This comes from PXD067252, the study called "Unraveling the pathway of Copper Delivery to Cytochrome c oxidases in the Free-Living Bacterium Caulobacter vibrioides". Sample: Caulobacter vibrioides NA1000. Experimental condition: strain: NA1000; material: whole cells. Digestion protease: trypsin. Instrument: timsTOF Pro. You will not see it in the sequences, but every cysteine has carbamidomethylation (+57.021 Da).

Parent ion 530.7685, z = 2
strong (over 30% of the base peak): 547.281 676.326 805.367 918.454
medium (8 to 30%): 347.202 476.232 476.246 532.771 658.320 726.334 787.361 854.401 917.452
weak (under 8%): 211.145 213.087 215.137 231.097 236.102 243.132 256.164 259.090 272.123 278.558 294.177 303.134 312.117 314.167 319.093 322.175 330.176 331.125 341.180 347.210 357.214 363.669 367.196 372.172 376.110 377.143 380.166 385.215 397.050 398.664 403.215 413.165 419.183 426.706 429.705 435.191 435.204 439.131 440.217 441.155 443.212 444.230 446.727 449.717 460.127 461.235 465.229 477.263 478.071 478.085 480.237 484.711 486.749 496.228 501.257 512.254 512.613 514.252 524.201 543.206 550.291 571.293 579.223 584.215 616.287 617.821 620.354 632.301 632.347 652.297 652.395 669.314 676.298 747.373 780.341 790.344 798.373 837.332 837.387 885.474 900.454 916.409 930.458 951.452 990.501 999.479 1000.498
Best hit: AALEEAETAR (high)
Mods: none
Molecular formula: C43H73N13O18
Calculated monoisotopic mass: 1059.5197 Da
Intensity explained: 61%
Bond coverage: 6 of 9
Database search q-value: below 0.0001
From protein: Chromosome partition protein Smc (smc, B8GZ28)
Order not fixed by the main ion series: T8-R10
Labelled peaks:
676.326  y6
805.367  y7
547.281  y5
918.454  y8
787.361  y7-H2O
476.246  y4
658.320  y6-H2O
347.202  y3
259.090  EE internal
215.137  LE-CO internal
514.252  b5
243.132  LE internal
256.164  b3
357.214  a4
900.454  y8-H2O
443.212  ALEE internal
330.176  y3-NH3
213.087  ET-H2O internal
367.196  b4-H2O
385.215  b4
231.097  ET internal